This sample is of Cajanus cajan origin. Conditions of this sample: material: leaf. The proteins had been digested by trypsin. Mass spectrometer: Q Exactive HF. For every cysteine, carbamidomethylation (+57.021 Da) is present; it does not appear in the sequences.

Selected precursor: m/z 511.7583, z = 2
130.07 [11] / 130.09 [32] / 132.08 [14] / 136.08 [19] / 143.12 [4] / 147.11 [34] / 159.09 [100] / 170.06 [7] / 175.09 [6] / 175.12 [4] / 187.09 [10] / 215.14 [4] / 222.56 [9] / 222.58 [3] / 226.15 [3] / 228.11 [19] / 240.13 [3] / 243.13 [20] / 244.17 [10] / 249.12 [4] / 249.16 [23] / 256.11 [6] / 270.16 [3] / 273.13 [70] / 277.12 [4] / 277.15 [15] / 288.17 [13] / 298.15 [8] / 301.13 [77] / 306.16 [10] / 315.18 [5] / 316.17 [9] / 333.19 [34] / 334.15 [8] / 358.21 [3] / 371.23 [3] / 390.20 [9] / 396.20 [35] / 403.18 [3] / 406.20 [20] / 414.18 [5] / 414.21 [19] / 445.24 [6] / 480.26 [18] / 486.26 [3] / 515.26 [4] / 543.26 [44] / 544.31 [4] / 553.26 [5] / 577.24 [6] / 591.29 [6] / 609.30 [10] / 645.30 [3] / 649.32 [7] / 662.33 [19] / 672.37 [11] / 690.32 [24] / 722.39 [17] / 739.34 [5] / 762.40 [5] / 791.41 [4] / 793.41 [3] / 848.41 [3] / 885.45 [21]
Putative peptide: HYIEFWK
P(correct): 0.99
Chemical formula: C52H67N11O11 | Theoretical neutral mass: 1021.5022 Da | Precursor mass error: -0.1 ppm | Intensity explained: 78% | Bond coverage: 6 of 6 | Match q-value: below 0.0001
Ion assignments:
imm(W) 159.09
b2 301.13
a2 273.13
b4 543.26
b3-H2O 396.20
y1 147.11
y2 333.19
y1-NH3 130.09
b5 690.32
int(YI-CO) 249.16
y6 885.45
int(IE) 243.13
int(YIE) 406.20
b3 414.21
imm(Y) 136.08
a5 662.33
y3 480.26
y5 722.39
int(YI) 277.15
y4 609.30
int(FW-CO) 306.16
y2-NH3 316.17
int(IEF) 390.20
int(FW) 334.15
y4-H2O 591.29
int(YIEF) 553.26
y2-H2O 315.18
int(IE-CO) 215.14
a4 515.26
int(EF-CO) 249.12
int(EF) 277.12